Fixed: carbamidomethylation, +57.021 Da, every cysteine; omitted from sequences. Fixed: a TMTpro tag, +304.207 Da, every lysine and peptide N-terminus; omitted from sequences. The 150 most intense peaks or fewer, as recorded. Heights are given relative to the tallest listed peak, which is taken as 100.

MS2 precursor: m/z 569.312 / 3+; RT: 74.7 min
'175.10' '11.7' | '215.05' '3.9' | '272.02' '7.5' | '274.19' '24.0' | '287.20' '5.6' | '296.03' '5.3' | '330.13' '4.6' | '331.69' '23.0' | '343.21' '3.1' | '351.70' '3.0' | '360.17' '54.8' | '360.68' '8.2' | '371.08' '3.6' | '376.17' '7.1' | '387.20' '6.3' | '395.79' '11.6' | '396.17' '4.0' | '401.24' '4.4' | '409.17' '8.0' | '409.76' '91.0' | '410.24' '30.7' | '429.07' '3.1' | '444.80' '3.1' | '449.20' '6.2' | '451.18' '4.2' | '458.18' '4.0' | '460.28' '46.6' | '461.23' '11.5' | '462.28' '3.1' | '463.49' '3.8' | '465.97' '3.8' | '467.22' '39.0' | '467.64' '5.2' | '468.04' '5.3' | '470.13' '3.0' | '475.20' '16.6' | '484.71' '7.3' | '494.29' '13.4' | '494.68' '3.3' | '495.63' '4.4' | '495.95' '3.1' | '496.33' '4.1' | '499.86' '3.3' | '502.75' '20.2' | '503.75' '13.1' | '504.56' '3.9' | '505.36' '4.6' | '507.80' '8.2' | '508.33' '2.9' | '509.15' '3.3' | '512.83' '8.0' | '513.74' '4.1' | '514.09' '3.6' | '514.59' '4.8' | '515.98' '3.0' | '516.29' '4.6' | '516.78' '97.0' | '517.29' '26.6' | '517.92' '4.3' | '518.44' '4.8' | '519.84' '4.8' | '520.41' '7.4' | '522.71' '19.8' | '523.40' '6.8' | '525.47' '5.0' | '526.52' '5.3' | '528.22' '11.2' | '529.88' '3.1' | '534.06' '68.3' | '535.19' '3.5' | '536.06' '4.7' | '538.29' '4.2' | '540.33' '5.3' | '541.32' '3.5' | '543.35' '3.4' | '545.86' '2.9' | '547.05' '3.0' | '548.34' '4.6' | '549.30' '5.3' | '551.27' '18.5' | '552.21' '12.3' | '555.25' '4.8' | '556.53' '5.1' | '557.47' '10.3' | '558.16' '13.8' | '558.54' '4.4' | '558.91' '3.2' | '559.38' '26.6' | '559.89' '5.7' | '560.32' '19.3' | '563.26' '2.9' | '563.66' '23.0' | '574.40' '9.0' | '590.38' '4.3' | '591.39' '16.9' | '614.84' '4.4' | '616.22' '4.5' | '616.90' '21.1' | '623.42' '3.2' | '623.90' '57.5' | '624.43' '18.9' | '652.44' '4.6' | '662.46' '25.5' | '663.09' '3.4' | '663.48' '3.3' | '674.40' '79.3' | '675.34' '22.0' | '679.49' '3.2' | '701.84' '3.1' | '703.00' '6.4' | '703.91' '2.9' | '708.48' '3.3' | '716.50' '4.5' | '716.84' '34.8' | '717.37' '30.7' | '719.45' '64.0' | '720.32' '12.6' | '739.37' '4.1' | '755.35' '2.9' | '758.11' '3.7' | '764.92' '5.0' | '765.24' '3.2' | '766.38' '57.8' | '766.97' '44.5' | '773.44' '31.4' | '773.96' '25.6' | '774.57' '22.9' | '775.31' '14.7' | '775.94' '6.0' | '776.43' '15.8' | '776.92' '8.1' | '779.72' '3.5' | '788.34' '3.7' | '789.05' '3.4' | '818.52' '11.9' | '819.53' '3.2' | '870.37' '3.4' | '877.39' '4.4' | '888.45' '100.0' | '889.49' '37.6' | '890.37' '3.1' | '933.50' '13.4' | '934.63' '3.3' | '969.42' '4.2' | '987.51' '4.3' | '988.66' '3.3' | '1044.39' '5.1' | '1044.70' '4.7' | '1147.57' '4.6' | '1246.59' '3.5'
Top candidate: ASQAGVDVDVWVR
Chance of being right: 0.99
Formula: C69[13C]7H121N19[15N]2O23
Intensity explained: 54%
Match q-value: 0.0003
Source protein: Polyphosphate kinase (ppk, A0A291QBH5)
Taxon: Streptomyces formicae
Observed mass: 1704.914 Da
Residues the ladder does not order: A1-Q3
Peak identities: y1 +R (175.10) | y2 +V (274.19) | y3 +W (460.28) | y4 +V (559.38) | y5 +D (674.40) | y6 +V (773.44) | y6++ (387.20) | y7 +D (888.45) | y7++ (444.80) | y8 +V (987.51) | y8++ (494.29) | y9++ +G (522.71) | y10++ +A (558.16) | b3 +ASQ (591.39) | b4 +A (662.46) | b4++ (331.69) | b5 +G (719.45) | b6 +V (818.52) | b6++ (409.76) | b7 +D (933.50) | b7++ (467.22) | b8++ +V (516.78) | b9 +D (1147.57) | b10 +V (1246.59) | b10++ (623.90) | b11++ +W (716.84) | b12++ +V (766.38) | b8-H2O++ (507.80) | b9++ or b3-NH3 (574.40) | parent-H2O+++ (563.66) | y3 13C (461.23) | y5 13C (675.34) | b5 13C (720.32) | b6 13C (819.53) | y7 13C (889.49) | b7 13C (934.63) | y8 13C (988.66)

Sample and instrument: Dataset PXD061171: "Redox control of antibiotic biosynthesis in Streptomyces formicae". The biological material was derived from Streptomyces formicae. Experimental condition: material: whole-cell biomass; medium: SFM agar; time: 5 days growth. The proteins were cleaved with trypsin. Spectra were acquired by CID fragmentation; the instrument was Orbitrap Eclipse. Expect fragment mass errors of up to 0.5 m/z.